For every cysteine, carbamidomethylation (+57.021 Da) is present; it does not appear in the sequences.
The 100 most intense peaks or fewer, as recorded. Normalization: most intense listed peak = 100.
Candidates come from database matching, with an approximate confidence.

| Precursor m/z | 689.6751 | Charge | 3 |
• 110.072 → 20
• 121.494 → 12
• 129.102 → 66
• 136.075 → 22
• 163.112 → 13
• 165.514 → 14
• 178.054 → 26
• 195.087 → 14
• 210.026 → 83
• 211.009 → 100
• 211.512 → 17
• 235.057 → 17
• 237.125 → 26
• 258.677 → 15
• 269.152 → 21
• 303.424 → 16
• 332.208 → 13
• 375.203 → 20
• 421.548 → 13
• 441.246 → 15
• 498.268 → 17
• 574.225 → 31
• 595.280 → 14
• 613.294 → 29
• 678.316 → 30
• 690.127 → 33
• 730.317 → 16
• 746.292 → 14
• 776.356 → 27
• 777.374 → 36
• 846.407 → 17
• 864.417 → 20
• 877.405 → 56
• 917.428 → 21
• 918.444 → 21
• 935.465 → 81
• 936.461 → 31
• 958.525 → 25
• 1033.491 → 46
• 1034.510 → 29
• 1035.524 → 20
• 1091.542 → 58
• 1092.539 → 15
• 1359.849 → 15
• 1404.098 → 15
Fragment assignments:
- 110.07: imm. H
- 136.08: imm. Y
- 195.09: internal GH
- 441.25: y4
- 498.27: y5
- 595.28: y6-H2O
- 613.29: y6
- 678.32: b6
- 776.36: y7
- 777.37: b7
- 846.41: b8-H2O
- 864.42: b8
- 877.41: y8
- 917.43: b9-H2O
- 918.44: b9-NH3
- 935.47: b9
- 936.46: b9 M+1
- 1033.49: y10
- 1034.51: b10
- 1091.54: b11
- 1092.54: b11 M+1
Top candidate: KYSQGNVSAVGVTYDGHTAL
Confidence: 0.99
Competing matches: none found
Modified residues: none
Molecular formula: C90H139N25O31
Monoisotopic mass: 2066.0069 Da
Intensity explained: 49%
Measured neutral mass: 2066.003 Da
Cleavage: one end was not made by the enzyme

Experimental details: Protease: trypsin. Instrument: Q Exactive (fragmentation by HCD).